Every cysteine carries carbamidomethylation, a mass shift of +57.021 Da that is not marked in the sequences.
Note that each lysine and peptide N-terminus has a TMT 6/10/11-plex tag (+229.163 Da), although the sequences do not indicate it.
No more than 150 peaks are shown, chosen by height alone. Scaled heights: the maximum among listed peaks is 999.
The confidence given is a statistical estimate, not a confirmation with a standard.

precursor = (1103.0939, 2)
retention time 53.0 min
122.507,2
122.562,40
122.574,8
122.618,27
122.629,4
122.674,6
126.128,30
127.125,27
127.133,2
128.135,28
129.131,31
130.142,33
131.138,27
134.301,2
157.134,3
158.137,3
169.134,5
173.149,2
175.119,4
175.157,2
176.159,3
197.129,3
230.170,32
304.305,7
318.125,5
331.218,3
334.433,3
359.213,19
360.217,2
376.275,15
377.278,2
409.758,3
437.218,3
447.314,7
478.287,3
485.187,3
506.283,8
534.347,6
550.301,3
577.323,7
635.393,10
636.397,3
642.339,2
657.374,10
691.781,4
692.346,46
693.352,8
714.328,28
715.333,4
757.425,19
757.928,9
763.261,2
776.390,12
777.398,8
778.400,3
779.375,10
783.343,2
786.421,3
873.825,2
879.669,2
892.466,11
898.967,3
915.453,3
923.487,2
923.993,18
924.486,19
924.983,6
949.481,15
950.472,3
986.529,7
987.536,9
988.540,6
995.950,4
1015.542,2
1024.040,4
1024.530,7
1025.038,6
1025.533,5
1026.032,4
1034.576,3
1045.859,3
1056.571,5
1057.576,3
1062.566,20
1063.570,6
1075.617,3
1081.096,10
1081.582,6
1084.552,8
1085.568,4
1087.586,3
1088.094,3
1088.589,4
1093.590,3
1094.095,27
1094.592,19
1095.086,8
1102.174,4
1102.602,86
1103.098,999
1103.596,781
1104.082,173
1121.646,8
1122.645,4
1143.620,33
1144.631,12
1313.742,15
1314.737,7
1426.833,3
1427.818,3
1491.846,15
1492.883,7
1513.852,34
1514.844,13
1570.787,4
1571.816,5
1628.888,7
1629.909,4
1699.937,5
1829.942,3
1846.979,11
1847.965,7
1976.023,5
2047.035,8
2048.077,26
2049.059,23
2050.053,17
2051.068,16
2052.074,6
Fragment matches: 376.275: y1, 447.314: y2, 534.347: y3, 635.393: y4, 786.421: y5, 1143.620: y8, 1313.742: y10, 657.374: y10 2+, 1426.833: y11, 1513.852: y12, 757.425: y12 2+, 1628.888: y13, 1699.937: y14, 1846.979: y15, 923.993: y15 2+, 359.213: b1, 506.283: b2, 577.323: b3, 692.346: b4, 779.375: b5, 892.466: b6, 949.481: b7, 1062.566: b8, 1570.787: b12, 1829.942: b15, 331.218: a1, 478.287: a2, 1034.576: a8, 1094.095: precursor-H2O 2+, 1103.098: precursor 2+, 230.170: tag ion, 126.128: reporter, 127.125: reporter, 127.133: reporter, 128.135: reporter, 129.131: reporter, 130.142: reporter, 131.138: reporter, 360.217: b1 iso1, 377.278: y1 iso1, 636.397: y4 iso1, 693.352: b4 iso1, 757.928: y12 2+ iso1, 924.486: y15 2+ iso1, 924.983: y15 2+ iso2, 1063.570: b8 iso1, 1094.592: precursor-H2O 2+ iso1, 1095.086: precursor-H2O 2+ iso2, 1103.596: precursor 2+ iso1, 1144.631: y8 iso1, 1314.737: y10 iso1, 1514.844: y12 iso1
Ranking:
  EFADSLGIPFLETSAK, carrying a sodium ion in place of a proton (+21.982 Da) at an undetermined site: 90%

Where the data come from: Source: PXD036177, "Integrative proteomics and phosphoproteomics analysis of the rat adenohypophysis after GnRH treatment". The analysed material came from Rattus norvegicus. Conditions of this sample: material: adenohypophysis; multiplexed conditions: negative control and GnRH (gonadorelin) treated. Digestion enzyme: trypsin. Peptides were fragmented with HCD and the spectra were recorded on Q Exactive HF.